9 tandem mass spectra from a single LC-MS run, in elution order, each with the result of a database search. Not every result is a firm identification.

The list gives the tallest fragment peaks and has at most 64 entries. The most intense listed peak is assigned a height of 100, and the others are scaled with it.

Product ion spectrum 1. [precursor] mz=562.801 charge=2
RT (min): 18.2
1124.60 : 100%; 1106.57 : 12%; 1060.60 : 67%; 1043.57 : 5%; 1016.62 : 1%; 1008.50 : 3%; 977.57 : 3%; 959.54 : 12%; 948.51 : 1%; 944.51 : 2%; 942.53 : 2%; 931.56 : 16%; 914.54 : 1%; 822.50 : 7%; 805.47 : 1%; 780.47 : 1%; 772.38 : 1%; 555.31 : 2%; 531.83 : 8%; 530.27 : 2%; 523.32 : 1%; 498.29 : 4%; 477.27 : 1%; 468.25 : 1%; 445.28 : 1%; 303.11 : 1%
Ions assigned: y2 303.11, b4 468.25, y6 772.38, b7-NH3 805.47, b7 822.50, a8 931.56, b8-NH3 942.53, b8 959.54, y8-NH3 1008.50, precursor 1124.60
Interpretation: VPRDVVRHM(ox)
Reliability: 90%

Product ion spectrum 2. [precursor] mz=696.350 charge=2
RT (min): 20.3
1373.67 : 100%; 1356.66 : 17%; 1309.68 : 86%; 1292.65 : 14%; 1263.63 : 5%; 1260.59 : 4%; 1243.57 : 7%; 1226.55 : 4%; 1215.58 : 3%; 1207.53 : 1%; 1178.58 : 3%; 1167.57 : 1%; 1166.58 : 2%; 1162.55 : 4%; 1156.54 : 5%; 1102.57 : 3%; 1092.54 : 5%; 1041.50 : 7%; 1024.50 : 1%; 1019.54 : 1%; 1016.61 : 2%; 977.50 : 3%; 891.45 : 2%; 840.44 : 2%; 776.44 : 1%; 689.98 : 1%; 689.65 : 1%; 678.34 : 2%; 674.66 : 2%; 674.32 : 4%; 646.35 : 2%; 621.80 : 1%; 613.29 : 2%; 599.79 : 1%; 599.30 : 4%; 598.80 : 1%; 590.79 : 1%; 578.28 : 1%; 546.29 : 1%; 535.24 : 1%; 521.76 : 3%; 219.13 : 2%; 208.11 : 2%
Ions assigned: b2-H2O 208.11, y2 219.13, b9-NH3²⁺ 521.76, y5 535.24, b10-H2O²⁺ 578.28, b11-H2O²⁺ 621.80, b7-NH3 840.44, y8 891.45, y9 1019.54, b9-H2O 1041.50, b10-NH3 1156.54, y10 1166.58, b11-NH3 1243.57, b11 1260.59, y11 1263.63
Interpretation: QPM(ox)KRTVSDNSL
Reliability: 90%

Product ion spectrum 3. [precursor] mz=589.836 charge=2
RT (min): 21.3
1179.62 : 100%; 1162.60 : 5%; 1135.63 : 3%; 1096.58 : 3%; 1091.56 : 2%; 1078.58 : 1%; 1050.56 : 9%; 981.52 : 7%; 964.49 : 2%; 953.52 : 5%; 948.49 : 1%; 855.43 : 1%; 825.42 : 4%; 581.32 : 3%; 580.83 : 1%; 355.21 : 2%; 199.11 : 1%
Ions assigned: precursor-H2O²⁺ 580.83, precursor-NH3²⁺ 581.32, b8 948.49, y8 953.52, y9 1050.56
Interpretation: KPSQDVHRVL
Reliability: 90%

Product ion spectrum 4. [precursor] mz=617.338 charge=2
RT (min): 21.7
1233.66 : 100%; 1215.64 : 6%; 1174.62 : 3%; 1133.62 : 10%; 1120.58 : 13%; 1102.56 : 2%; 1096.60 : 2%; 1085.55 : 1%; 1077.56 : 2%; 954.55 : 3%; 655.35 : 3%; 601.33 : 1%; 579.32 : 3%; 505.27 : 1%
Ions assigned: y4 579.32, b6 655.35, y9 1077.56, b9-NH3 1085.55, b9 1102.56, precursor 1233.66
Interpretation: RPKASDYQRL
Reliability: 90%

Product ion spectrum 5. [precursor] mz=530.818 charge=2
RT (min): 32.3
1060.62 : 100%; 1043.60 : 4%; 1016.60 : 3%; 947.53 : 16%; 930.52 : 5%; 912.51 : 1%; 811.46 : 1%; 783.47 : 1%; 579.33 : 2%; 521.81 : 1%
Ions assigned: precursor-H2O²⁺ 521.81, b7-NH3 811.46, b8-NH3 912.51, y8-NH3 930.52, y8 947.53, precursor 1060.62
Interpretation: LPRGRTFTL
Reliability: 60%
Other contenders: anything else - 40%

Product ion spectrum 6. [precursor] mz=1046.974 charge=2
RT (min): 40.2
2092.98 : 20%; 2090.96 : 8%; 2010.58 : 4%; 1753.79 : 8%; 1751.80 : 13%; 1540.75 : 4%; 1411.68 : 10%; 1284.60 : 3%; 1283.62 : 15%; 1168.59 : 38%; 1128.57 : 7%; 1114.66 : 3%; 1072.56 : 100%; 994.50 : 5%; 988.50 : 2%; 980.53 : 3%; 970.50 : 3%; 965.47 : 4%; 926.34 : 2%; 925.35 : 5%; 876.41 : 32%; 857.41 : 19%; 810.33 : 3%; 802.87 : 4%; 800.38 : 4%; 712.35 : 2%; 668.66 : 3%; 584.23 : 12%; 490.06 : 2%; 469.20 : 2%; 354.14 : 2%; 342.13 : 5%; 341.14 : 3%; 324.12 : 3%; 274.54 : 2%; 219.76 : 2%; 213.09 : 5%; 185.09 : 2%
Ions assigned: a2 185.09, b2 213.09, b3-H2O 324.12, int(PDQ) 341.14, b3 342.13, int(PDQQ) 469.20, int(PDQQD) 584.23, y8 800.38, b7 810.33, y9 857.41, y17²⁺ 876.41, b8 925.35, y10 970.50, y12 1168.59, y13 1283.62, y14 1411.68, y17 1751.80
Interpretation: DPEPDQQDPTLGGPARAAEE
Reliability: 90%

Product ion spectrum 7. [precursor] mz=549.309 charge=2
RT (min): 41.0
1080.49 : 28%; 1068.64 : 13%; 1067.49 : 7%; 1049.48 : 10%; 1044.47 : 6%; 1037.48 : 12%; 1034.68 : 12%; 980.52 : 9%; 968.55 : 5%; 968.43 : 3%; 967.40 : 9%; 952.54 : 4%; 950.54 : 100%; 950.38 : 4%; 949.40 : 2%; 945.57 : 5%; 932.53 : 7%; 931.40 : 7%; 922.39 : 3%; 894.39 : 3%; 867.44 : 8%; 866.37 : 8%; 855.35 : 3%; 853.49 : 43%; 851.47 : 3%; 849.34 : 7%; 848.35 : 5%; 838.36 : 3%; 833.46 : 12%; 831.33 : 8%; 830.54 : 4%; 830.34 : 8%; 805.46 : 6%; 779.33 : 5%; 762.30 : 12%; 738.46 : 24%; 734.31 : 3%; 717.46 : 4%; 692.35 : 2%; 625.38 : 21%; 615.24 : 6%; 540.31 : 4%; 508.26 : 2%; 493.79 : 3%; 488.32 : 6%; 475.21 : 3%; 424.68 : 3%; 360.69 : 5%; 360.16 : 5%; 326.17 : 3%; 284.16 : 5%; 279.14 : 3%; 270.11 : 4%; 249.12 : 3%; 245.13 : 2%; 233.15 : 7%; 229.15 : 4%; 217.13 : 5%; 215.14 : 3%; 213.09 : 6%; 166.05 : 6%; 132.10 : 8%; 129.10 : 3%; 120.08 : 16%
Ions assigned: int(PD) 213.09, int(TI) 215.14, a2 217.13, b2 245.13, int(PDL) 326.17, b3 360.16, y4 488.32, y5 625.38, y6 738.46, y7 853.49, b7 867.44, y8-H2O 932.53, y8 950.54
Interpretation: FPDLHRTIV
Reliability: 99%

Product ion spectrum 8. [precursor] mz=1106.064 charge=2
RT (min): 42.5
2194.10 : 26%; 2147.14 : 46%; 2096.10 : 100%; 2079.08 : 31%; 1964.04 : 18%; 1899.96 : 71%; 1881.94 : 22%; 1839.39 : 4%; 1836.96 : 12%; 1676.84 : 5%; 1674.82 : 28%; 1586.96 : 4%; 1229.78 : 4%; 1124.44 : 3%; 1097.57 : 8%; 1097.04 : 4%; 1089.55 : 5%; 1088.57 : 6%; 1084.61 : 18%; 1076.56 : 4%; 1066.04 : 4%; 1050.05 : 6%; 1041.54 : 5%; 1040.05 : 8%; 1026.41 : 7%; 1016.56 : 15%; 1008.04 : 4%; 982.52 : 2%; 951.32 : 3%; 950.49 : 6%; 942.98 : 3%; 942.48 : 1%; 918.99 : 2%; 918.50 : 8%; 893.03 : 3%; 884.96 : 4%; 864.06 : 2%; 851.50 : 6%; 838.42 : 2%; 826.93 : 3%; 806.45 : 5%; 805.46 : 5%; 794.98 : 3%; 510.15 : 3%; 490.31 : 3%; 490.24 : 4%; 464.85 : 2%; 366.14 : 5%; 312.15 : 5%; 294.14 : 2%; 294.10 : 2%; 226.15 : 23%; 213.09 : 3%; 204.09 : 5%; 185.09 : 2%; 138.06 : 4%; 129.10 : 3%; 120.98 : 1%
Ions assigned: a2 185.09, b2 213.09, int(PK) 226.15, b3-H2O 294.14, b3 312.15, y4 510.15, b15²⁺ 851.50, y16-CH4SO²⁺ 918.50, y16²⁺ 950.49, b17²⁺ 982.52, b18²⁺ 1040.05, precursor-H2O²⁺ 1097.04, precursor-NH3²⁺ 1097.57, y9 1124.44, b14 1586.96, y14 1674.82, y16-H2O 1881.94, y16 1899.96, b17 1964.04, b18 2079.08, y18 2096.10
Interpretation: DPVPKPVIKIEKIEDM(ox)DDN
Reliability: 99%

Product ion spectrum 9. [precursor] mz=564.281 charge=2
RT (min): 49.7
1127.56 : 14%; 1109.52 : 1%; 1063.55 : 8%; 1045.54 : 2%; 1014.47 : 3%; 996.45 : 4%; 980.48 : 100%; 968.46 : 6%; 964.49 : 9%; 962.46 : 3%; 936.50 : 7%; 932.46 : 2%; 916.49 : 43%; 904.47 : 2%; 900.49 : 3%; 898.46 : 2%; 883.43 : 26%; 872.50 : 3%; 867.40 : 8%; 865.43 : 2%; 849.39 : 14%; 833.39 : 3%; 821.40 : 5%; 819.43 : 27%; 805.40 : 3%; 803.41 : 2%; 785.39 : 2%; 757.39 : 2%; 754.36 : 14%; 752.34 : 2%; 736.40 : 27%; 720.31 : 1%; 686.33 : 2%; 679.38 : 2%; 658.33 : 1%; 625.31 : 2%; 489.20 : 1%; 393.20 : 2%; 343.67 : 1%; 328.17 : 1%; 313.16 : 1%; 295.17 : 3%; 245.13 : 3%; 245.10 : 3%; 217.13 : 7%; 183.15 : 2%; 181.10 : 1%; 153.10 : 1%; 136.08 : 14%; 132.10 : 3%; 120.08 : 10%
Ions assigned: y1 132.10, Imm-Y 136.08, a2 217.13, int(PM(ox)) 245.10, b2 245.13, y2 295.17, b3-CH4SO 328.17, y5 679.38, int(PM(ox)GDRL) 686.33, b6 720.31, y6 736.40, a7 805.40, y7-CH4SO 819.43, b7 833.39, y7-H2O 865.43, y7 883.43, y8-CH4SO 916.49, b8-CH4SO 932.46, a8 968.46, y8 980.48, b8 996.45
Interpretation: FPM(ox)GDRLYI
Reliability: 99%

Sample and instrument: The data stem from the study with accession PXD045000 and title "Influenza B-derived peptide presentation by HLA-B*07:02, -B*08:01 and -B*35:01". The sample was sourced from Homo sapiens. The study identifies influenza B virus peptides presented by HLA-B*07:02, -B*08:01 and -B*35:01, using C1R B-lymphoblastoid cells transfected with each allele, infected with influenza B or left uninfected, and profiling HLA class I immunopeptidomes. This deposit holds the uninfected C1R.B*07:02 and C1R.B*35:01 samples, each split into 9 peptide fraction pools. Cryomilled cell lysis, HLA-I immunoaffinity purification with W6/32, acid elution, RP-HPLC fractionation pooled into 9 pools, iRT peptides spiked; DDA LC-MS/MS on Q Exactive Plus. Experimental condition: strain: C1R.B*07:02; material: B-lymphoblastoid cells; genotype: transfected with HLA-B*07:02; treatment: uninfected; extract: HLA class I peptides immunopurified with W6/32 antibody; fraction: pool 9. The peptides were measured without protease digestion.